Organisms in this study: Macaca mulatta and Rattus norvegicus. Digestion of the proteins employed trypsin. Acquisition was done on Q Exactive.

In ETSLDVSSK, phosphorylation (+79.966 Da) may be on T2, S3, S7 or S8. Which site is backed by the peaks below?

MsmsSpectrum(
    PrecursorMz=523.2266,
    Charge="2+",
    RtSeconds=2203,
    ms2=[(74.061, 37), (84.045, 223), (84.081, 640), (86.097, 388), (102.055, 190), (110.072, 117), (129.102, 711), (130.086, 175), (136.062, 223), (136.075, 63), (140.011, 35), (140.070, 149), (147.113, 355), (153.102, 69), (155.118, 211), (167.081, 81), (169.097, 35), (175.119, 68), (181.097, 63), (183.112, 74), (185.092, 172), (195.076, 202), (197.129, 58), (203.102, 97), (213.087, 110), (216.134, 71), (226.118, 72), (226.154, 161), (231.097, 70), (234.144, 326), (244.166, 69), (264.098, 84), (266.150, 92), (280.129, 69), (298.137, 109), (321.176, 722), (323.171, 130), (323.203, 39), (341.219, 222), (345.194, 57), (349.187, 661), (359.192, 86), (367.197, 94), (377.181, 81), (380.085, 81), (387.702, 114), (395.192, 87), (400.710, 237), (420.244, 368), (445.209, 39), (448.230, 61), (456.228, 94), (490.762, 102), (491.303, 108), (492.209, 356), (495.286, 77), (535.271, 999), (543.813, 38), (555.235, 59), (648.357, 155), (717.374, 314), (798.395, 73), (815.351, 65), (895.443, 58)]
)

The site that agrees with b2 at 231.097 and y7 at 815.351 is S3 and not T2. It is S3, and not S7, that fits y3 at 321.176, y4 at 420.244 and y5 at 535.271. The evidence from y3 at 321.176, y4 at 420.244 and y5 at 535.271 fits S3 and not S8. It is on S3, making the peptide ETS[+79.9663]LDVSSK.

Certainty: near certain, 99%
Peak assignments:
74.061  imm. T
84.045  imm. E-H2O
84.081  imm. K-NH3
86.097  imm. L/I
102.055  a1
129.102  y1-H2O
130.086  y1-NH3
147.113  y1
203.102  a2
213.087  b2-H2O
216.134  y2-H2O
231.097  b2
234.144  y2
321.176  y3
359.192  y7-H3PO4++
380.085  b3-H2O
420.244  y4
535.271  y5
648.357  y6
717.374  y7-H3PO4
815.351  y7